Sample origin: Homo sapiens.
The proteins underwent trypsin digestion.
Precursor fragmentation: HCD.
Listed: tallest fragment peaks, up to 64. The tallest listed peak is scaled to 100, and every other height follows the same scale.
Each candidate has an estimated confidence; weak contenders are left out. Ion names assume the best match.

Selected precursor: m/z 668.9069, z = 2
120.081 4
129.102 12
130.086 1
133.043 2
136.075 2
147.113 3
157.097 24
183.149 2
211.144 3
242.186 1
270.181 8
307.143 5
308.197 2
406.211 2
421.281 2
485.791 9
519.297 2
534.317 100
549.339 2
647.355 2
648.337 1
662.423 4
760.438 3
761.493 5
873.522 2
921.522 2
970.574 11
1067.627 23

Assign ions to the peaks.
534.317: y9²⁺; 157.097: b1; 1067.627: y9; 129.102: a1; 970.574: y8; 485.791: y8²⁺; 270.181: b2; 307.143: y2; 662.423: internal PPLLQI; 147.113: y1; 211.144: internal LP; 760.438: y6; 183.149: internal LP-CO; 873.522: y7; 421.281: internal LPPL; 549.339: internal PPLLQ; 647.355: y5; 308.197: internal LPP; 406.211: y3; 133.043: immonium C(cam); 519.297: y4; 242.186: a2; 130.086: y1-NH3

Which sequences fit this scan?
(+43.01)-LLPPLLQIVC(+57.02)K [secure, 99%]